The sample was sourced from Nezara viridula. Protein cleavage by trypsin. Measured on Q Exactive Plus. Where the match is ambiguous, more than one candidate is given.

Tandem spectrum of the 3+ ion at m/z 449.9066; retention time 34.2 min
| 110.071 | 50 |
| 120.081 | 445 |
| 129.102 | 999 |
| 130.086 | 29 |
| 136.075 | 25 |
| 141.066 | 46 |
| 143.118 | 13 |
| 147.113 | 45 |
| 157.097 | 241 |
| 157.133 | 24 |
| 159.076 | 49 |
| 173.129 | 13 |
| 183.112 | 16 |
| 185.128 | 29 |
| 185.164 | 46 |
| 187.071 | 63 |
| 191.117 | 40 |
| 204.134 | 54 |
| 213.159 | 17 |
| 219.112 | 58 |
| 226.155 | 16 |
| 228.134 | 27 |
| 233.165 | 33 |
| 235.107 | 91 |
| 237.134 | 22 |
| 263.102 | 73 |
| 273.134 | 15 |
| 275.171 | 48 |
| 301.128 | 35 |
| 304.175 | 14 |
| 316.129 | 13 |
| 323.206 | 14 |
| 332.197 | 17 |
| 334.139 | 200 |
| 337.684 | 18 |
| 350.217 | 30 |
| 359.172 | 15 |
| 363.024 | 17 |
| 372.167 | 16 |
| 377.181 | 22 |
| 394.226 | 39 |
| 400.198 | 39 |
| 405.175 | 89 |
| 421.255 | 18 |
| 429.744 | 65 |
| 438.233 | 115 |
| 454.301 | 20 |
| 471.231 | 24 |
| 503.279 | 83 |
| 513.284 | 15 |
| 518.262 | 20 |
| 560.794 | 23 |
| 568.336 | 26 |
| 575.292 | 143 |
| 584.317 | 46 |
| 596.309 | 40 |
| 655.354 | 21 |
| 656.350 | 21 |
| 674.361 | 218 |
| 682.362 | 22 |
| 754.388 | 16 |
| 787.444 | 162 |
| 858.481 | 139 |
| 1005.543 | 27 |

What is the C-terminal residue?
Lysine, K.

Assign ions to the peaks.
110.071 [imm(H)]; 120.081 [imm(F)]; 129.102 [a2]; 130.086 [y1-NH3]; 136.075 [imm(Y)]; 147.113 [y1]; 157.097 [b2]; 157.133 [internal AI-CO]; 159.076 [internal AD-CO]; 185.128 [internal AI]; 185.164 [internal IV-CO]; 187.071 [internal AD]; 191.117 [internal FA-CO]; 204.134 [y2]; 213.159 [internal IV]; 219.112 [internal FA]; 228.134 [b3]; 235.107 [internal YA]; 237.134 [internal VH]; 263.102 [internal DF]; 273.134 [internal HY-CO]; 275.171 [y3]; 301.128 [internal HY]; 332.197 [internal FAI]; 334.139 [internal ADF]; 337.684 [y6^2]; 350.217 [internal IVH]; 372.167 [internal HYA]; 394.226 [y7^2]; 400.198 [internal VHY]; 405.175 [internal ADFA]; 421.255 [internal AIVH]; 429.744 [y8^2]; 438.233 [y4]; 471.231 [internal VHYA]; 503.279 [y9^2]; 513.284 [internal IVHY]; 560.794 [y10^2]; 575.292 [y5]; 596.309 [y11^2]; 787.444 [y7]; 858.481 [y8]; 1005.543 [y9]

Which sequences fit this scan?
GVADFAIVHYAGK - very strong

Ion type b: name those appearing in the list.
b2 and b3.